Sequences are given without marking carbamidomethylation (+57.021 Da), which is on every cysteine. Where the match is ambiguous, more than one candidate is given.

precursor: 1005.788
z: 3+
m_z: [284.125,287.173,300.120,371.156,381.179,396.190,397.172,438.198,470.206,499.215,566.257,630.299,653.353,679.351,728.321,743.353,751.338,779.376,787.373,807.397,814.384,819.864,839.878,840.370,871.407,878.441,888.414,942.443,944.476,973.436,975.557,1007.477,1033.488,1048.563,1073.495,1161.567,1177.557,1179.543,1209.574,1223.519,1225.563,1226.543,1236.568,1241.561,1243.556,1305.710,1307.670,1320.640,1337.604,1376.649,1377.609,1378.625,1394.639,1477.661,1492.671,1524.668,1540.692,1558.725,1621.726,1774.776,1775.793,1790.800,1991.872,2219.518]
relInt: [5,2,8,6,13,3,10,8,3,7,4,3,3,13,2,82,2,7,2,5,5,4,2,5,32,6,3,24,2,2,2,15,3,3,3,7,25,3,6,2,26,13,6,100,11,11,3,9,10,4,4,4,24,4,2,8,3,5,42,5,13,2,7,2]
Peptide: GAP[Oxidation]GPP[Oxidation]GPSGPQGFTGPPGEP[Oxidation]GEAGAP[Oxidation]GPM[Oxidation]GPR
Reliability: less likely
Not ruled out: GAP[Oxidation]GPP[Oxidation]GPSGPQGFTGPPGEP[Oxidation]GEAGAP[Oxidation]GP[Oxidation]MGPR (less likely); GAP[Oxidation]GPP[Oxidation]GPSGPQGFTGPPGEP[Oxidation]GEAGAP[Oxidation]GPMGP[Oxidation]R (less likely)
Localization is not certain.
Observed mass: 3014.342 Da
Marked peaks (best match):
630.30,y6
743.35,y7
814.38,y8
871.41,y9
942.44,y10
1241.56,y13
1524.67,y16
1621.73,y17
839.88,y18^2+
1225.56,y26^2+
396.19,b5
566.26,b7
1236.57,b14
1337.60,b15
1394.64,b16
1774.78,b20
679.35,y7-CH4SO
1177.56,y13-CH4SO
1378.63,y30-H2O^2+
1376.65,b16-H2O
1377.61,b16-NH3
284.13,int(PGE)
300.12,int(GEP[Oxidation])
371.16,int(P[Oxidation]GEA)
381.18,int(P[Oxidation]GPP[Oxidation])
397.17,int(PGEP[Oxidation])
438.20,int(P[Oxidation]GPP[Oxidation]G)
499.22,int(P[Oxidation]GEAGA)

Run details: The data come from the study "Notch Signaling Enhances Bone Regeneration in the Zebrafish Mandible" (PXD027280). Material from Danio rerio was analysed. The study asks how Notch signaling affects bone regeneration after mandibular injury in zebrafish, using pharmacological Notch inhibition and conditional transgenic Notch stimulation. Proteomics of the regenerating mandible tissue was used to examine how Notch shapes the metabolic landscape of the callus. Sample conditions: material: regenerating mandible tissue. The protease used was trypsin. Tandem mass spectra were obtained on Q Exactive HF. Multiply charged fragments may be listed at their singly charged m/z, since the data were charge-deconvoluted.